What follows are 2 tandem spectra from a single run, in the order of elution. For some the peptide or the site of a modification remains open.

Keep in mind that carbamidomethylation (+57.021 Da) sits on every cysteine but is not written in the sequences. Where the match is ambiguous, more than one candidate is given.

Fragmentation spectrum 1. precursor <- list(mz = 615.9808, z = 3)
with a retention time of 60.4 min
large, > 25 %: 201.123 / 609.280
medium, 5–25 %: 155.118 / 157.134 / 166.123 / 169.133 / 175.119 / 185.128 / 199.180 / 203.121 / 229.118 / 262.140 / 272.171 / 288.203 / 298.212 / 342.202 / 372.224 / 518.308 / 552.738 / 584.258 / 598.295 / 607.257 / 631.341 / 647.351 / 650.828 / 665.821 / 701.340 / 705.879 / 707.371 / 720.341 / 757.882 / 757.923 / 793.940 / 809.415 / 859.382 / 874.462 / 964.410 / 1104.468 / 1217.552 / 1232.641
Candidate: NHGFQFQLGSVIDIDR [0.85]
Modified residues: none | Mass error: +2.0 ppm | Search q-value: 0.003 | Species: Escherichia coli | Measured neutral mass: 1844.921 Da | Stretches of unproven order: N1-Q5, F6-Q7, G9-V11, I12-D15
Marked peaks: 175.119 [y1], 631.341 [y5], 874.462 [y8], 584.258 [b5], 859.382 [b7]

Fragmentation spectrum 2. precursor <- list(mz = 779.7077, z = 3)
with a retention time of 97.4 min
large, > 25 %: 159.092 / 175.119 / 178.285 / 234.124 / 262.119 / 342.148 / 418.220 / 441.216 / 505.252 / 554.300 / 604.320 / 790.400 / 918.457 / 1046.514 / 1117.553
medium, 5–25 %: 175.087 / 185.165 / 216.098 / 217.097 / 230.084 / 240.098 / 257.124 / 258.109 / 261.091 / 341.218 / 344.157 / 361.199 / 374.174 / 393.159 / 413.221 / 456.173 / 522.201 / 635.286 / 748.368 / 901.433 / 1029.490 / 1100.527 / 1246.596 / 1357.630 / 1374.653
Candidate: none found
Measured neutral mass: 2336.101 Da

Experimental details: The sample under study is from Escherichia coli. The sample: run type: fraction series; strain: K12; material: affinity pull-down eluate from cell lysate; genotype: SPA-tagged yacL; treatment: anti-FLAG pull-down, bait YacL; extract: sulfo-SDA crosslinked tryptic peptides, peptide size exclusion fraction; fraction: SEC fraction 09. Protein cleavage by trypsin. What were the spectra measured on? Orbitrap Fusion Lumos.